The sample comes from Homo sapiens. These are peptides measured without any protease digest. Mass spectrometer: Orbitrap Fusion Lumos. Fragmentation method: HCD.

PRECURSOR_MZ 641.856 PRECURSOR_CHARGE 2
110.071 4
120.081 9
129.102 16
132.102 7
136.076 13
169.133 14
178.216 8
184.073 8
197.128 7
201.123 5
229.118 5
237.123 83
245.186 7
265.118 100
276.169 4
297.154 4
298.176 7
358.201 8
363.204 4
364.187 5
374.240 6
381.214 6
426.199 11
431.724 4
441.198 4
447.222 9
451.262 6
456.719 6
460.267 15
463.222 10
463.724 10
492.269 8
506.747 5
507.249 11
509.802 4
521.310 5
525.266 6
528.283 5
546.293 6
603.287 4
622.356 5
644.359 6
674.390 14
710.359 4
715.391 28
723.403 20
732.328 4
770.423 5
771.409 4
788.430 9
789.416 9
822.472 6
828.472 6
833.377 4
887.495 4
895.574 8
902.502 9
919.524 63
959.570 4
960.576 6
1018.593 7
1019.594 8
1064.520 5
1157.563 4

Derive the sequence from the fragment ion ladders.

The neutral mass of the precursor (m/z 641.856, 2+) is 1281.697 Da.

y series (read from the C-terminus; start 19.018, water plus a proton):
y1 132.102: +113.084 = L/I
y3 374.240: +242.138 = a gap that fits E + L/I, or K + N (order open)
y4 521.310: +147.070 = F
y5 622.356: +101.046 = T
y6 723.403: +101.047 = T
y7 822.472: +99.069 = V
y8 919.524: +97.052 = P
y9 1018.593: +99.069 = V
From the final y ion to the full peptide (MH+): 264.11 = a gap that fits T + Y (order open)

The b series is read from the N-terminus and starts from a proton (1.007):
b2 265.118: +264.111 = a gap that fits T + Y (order open)
b3 364.187: +99.069 = V

So far the sequence reads {264.111}VPVTTF{242.138}L, with masses in place of the unread parts. L = Leu or Ile.

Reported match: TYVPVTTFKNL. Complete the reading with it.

TY weighs 264.111, for the gap of 264.111.
KN weighs 242.138, for the gap of 242.138.
Calculated mass 1281.697 Da; observed 1281.697 Da.

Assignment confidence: almost certain
Matched peaks:
- imm F, 120.08
- y1, 132.10
- imm Y, 136.08
- internal VP-CO, 169.13
- internal VP, 197.13
- internal VT, 201.12
- y2-NH3, 229.12
- a2, 237.12
- b2, 265.12
- internal FK, 276.17
- internal PVT, 298.18
- b3, 364.19
- y3, 374.24
- y8-H2O²⁺, 451.26
- y8²⁺, 460.27
- y9²⁺, 509.80
- y4, 521.31
- internal PVTTF, 546.29
- y5, 622.36
- internal PVTTFK, 674.39
- y6, 723.40
- y7, 822.47
- y8-NH3, 902.50
- y8, 919.52
- y9, 1018.59
- y9 M+1, 1019.59